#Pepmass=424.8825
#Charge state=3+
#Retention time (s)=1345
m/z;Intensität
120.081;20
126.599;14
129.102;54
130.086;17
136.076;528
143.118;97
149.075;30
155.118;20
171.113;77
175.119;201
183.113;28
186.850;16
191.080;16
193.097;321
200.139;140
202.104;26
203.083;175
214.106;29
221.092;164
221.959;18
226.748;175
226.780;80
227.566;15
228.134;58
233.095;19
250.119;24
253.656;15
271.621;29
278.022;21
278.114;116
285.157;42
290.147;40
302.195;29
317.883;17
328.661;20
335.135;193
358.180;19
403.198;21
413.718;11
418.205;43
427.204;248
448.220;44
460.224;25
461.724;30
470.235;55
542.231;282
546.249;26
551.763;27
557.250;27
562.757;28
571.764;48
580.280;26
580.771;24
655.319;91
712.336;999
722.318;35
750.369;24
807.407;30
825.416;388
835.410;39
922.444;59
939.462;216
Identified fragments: {"imm Y": 136.076, "a(2)": 143.118, "b(2)": 171.113, "y(1)": 175.119, "int. GY-CO": 193.097, "int. NL-CO": 200.139, "y(3)++": 214.106, "int. GY": 221.092, "int. NL": 228.134, "int. YN-CO": 250.119, "y(4)++": 271.621, "int. YN": 278.114, "int. NLG": 285.157, "y(2)": 290.147, "int. GYN": 335.135, "y(3)": 427.204, "b(4)": 448.220, "y(8)-NH3++": 461.724, "y(8)++": 470.235, "y(4)": 542.231, "y(9)++": 551.763, "y(10)-NH3++": 571.764, "y(10)++": 580.280, "y(5)": 655.319, "y(6)": 712.336, "y(7)-H2O": 807.407, "y(7)": 825.416, "y(8)-NH3": 922.444, "y(8)": 939.462}
Proposed peptide: LGYNLGIDHDR (0.99)
Modifications: none; Formula: C55H85N17O18; Cleavages seen: 10 of 10; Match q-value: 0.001; Peptide ends: one end was not made by the enzyme

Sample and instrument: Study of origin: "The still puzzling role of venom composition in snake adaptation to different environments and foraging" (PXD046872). Venoms from five sympatric pit viper species (Bothrocophias hyoprora, Bothrops taeniatus, Bothrops bilineatus smaragdinus, Bothrops brazili, Bothrops atrox) collected in the wild in the Amazon rainforest were compared. The aim was to see whether venom composition relates to arboreal versus terrestrial habitat or to species dispersal. Venom gland transcriptomes served as the database for shotgun proteomics of venoms pooled per species, each injected three times. Sample details: material: venom (pooled per species); extract: in-solution tryptic digest (FASP); setting: wild-caught, Amazon rainforest. Cleaved with trypsin. Spectrometer: Orbitrap Exploris 480.